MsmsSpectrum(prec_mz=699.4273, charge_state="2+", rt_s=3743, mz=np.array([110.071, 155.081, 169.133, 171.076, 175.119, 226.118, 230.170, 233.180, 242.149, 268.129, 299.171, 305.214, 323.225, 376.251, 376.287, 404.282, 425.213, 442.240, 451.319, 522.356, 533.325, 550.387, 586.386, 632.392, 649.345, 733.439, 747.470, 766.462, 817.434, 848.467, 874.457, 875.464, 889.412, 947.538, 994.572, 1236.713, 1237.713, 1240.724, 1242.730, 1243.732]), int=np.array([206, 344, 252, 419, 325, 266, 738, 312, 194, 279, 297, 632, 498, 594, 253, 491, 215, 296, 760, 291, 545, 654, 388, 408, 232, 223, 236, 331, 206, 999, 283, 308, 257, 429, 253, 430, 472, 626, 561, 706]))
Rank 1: [TMTpro]-VEVTDVK[TMTpro], very high
Chemical formula: C50[13C]14H110N10[15N]4O19
Calculated monoisotopic mass: 1396.8423 Da
Matched intensity: 37%
Cleavages seen: 6 of 6
Fragment annotation: whole tag (305.214); a1 (376.287); b1 (404.282); y1 (451.319); b2 (533.325); y2 (550.387); b3 (632.392); b4 (733.439); y4 (766.462); b5 (848.467); b6 (947.538); y6 (994.572)

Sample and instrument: The biological source of the sample is Homo sapiens. The sample was digested using trypsin. Mass spectrometer Orbitrap Exploris 480, fragmentation HCD.